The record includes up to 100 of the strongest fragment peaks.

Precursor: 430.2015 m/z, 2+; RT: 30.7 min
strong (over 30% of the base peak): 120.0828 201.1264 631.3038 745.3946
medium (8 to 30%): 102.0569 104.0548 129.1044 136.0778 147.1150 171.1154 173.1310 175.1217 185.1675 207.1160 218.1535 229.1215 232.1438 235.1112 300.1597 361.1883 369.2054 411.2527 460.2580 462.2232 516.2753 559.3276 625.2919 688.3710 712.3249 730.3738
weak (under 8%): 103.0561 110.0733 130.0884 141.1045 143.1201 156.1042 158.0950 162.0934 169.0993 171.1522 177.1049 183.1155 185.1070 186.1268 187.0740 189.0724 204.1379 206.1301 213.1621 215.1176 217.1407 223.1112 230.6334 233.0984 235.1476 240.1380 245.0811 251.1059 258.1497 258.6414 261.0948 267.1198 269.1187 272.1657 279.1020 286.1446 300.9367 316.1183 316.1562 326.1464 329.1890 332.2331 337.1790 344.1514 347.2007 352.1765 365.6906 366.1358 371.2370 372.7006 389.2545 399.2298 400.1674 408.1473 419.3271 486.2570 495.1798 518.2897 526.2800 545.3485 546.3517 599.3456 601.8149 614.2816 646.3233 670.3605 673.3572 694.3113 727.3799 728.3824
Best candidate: FSYDEAK [secure]
PTMs: none | Calculated monoisotopic mass: 858.3759 Da | Precursor error: +14.5 ppm | Matched intensity: 38% | Bond coverage: 6 of 6 | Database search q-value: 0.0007 | From protein: Oligopeptidase F (pepF, A0AAW8RD62) | Residues: 319-325 | Order not fixed by the main ion series: none
Peaks accounted for:
- 102.06: E immonium
- 120.08: F immonium
- 129.10: y1-H2O
- 130.09: y1-NH3
- 136.08: Y immonium
- 147.12: y1
- 201.13: y2-NH3
- 207.12: a2
- 218.15: y2
- 235.11: b2
- 316.12: int DEA
- 329.19: y3-H2O
- 347.20: y3
- 366.14: int SYD
- 408.15: int YDE
- 462.22: y4
- 495.18: int SYDE
- 625.29: y5
- 694.31: y6-H2O
- 712.32: y6
Likely interfering peptide: LGEVVEGR [z=2] - b2 171.12, y1 175.12, y2 232.14, b3 300.16, y3 361.19, b4 399.23, y4 460.26, y5 559.33, y6 688.37, y7 745.39

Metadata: Digestion protease: trypsin. Data were collected with HCD fragmentation on Q Exactive HF-X.